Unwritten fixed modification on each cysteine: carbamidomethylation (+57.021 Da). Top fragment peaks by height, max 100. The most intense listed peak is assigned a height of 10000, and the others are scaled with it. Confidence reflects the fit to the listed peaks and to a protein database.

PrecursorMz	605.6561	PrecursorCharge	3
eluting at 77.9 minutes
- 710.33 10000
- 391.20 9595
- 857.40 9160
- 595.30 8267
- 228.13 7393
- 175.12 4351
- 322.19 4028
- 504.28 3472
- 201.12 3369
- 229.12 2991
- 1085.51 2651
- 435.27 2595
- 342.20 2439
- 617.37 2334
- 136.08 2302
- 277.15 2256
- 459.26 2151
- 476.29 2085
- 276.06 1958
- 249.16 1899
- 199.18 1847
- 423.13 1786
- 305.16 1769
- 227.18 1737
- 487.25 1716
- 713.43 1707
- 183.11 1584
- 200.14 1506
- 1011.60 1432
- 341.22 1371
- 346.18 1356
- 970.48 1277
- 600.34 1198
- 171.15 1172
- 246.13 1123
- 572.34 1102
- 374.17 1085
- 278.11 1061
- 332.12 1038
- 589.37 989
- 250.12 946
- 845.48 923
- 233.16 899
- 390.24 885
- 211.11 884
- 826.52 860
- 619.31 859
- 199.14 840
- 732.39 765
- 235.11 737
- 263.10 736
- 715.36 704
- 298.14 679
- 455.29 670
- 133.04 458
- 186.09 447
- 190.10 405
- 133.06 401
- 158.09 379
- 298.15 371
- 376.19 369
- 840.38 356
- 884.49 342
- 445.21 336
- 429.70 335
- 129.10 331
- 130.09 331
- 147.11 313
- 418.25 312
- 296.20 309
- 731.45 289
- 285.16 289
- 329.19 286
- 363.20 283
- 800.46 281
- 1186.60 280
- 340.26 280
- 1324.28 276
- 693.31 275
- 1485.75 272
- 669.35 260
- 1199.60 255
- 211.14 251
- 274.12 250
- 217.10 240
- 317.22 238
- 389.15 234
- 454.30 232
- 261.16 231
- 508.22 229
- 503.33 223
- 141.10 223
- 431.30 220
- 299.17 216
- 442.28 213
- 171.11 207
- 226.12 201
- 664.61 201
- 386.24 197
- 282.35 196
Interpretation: LNYILLDIFDCIFR (prob. 0.99)
Mods: only the fixed ones; Calculated mass: 1813.9437 Da; Precursor mass error: +1.5 ppm; Cleavages seen: 12 of 13; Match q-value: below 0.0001; Observed mass: 1813.946 Da; Order not shown by the fragments: L1-N2
Peak labels:
y1: 175.12
y2: 322.19
y3: 435.27
y4: 595.30
y4^2: 298.15
y5: 710.33
y6: 857.40
y7: 970.48
y8: 1085.51
b2: 228.13
b3: 391.20
b4: 504.28
b5: 617.37
b7: 845.48
y1-NH3: 158.09
y2-NH3: 305.16
y3-NH3: 418.25
y6-NH3: 840.38
b2-NH3: 211.11
b3-NH3: 374.17
b4-NH3: 487.25
b5-NH3: 600.34
b6-NH3: 713.43
a2: 200.14
a3: 363.20
a4: 476.29
a5: 589.37
internal IL-CO: 199.18
internal LD-CO: 201.12
internal IL: 227.18
internal LD: 229.12
internal IF-CO: 233.16
internal FD-CO: 235.11
internal CI-CO: 246.13
internal YI-CO: 249.16
internal NY-CO: 250.12
internal IF: 261.16
internal FD: 263.10
internal CI: 274.12
internal DC: 276.06
internal YI: 277.15
internal NY: 278.11
internal ILL: 340.26
internal LLD: 342.20
internal DIF: 376.19
internal DCI: 389.15
internal YIL: 390.24
internal FDC: 423.13
internal ILLD: 455.29
internal YILL: 503.33
imm. C(cam): 133.04
imm. Y: 136.08

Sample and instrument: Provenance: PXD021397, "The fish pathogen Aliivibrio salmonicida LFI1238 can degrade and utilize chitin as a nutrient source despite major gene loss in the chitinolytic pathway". Sample: Aliivibrio salmonicida LFI1238. Recorded for this sample: strain: LFI1238; medium: minimal medium with 1% beta-chitin as sole carbon source; time: mid-exponential phase. Protease used: trypsin. Mass spectrometer: Q Exactive. Fragmentation method: HCD.